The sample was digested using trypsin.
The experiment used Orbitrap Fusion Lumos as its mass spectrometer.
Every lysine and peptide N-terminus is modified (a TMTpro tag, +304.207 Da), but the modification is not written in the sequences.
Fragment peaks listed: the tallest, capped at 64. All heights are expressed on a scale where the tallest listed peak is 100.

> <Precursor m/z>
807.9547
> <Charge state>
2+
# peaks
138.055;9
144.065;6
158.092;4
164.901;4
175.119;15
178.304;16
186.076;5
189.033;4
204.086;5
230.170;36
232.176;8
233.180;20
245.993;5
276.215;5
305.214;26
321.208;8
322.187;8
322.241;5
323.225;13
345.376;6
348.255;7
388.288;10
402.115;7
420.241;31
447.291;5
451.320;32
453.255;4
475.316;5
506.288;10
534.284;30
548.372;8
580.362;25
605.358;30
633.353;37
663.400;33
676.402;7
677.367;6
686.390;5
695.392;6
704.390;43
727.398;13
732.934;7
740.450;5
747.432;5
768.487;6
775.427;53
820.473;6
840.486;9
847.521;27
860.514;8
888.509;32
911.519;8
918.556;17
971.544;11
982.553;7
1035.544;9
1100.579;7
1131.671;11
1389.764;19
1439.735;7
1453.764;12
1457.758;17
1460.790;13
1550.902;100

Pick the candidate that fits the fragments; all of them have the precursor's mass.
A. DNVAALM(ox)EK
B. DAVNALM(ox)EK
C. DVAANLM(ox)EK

A

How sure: 99%
Ions assigned:
305.214 → whole tag
420.241 → b1
451.320 → y1
506.288 → a2
534.284 → b2
580.362 → y2
605.358 → a3
633.353 → b3
663.400 → y3-CH4SO
704.390 → b4
727.398 → y3
747.432 → a5
775.427 → b5
840.486 → y4
847.521 → y5-CH4SO
860.514 → a6
888.509 → b6
911.519 → y5
918.556 → y6-CH4SO
971.544 → b7-CH4SO
982.553 → y6
1035.544 → b7
1131.671 → y8-CH4SO